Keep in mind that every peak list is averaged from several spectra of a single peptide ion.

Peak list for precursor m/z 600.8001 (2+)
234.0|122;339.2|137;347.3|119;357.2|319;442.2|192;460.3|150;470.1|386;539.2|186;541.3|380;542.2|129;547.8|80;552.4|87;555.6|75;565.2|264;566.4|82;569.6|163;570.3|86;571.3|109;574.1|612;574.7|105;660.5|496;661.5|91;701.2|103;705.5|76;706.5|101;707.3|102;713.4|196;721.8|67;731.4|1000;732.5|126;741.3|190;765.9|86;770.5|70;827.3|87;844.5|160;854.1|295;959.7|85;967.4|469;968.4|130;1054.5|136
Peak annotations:
y2	234.0
y6	660.5
y7	731.4
b3	339.2
b4	470.1
b5	541.3
b9	967.4
b10	1054.5
y7-H2O	713.4
y7-H2O²⁺	357.2
y8-H2O	844.5
a4	442.2
b5 iso1	542.2
y6 iso1	661.5
y7 iso1	732.5
b9 iso1	968.4
Rank 1: E[Glu->pyro-Glu]INMAIESPSK - high, 85%
Modifications: cyclisation to pyroglutamate on E1 | Formula: C51H85N13O18S | Matched intensity: 57% | Species: Schizosaccharomyces pombe

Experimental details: The specimen is from Schizosaccharomyces pombe. Precursors were fragmented using CID. Fragment m/z values are accurate only to about 0.5.